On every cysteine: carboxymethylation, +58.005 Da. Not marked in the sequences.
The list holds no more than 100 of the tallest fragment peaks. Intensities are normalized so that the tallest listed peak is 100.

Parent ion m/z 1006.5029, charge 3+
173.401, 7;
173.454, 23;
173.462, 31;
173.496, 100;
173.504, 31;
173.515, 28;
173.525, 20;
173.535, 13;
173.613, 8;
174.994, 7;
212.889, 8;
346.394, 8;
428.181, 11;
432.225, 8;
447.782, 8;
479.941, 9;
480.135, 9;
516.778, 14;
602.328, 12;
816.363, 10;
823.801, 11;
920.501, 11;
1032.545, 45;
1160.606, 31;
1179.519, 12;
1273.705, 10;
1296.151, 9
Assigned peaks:
mz,ion
432.23,y4
602.33,y6 +GL
1032.55,y10
516.78,y10 2+
1160.61,y12 +GA
1273.71,y13 +L
428.18,b5
1179.52,b14
Top hit: GPSGEP(ox)GTAGPPGTP(ox)GPQGILGAP(ox)GFLGLP(ox)GSR
How sure: very weak
Not ruled out: GPSGEPGTAGPP(ox)GTP(ox)GPQGILGAP(ox)GFLGLP(ox)GSR - very weak
Positional isomers that this scan does not fully resolve.

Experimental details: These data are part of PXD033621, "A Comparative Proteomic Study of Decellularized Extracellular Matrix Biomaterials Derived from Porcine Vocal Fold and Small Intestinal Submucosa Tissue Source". The sample material stems from Sus scrofa. The sample: material: vocal fold; treatment: native (not decellularized). Proteins were subjected to digestion with trypsin. Note that the instrument was Orbitrap Fusion.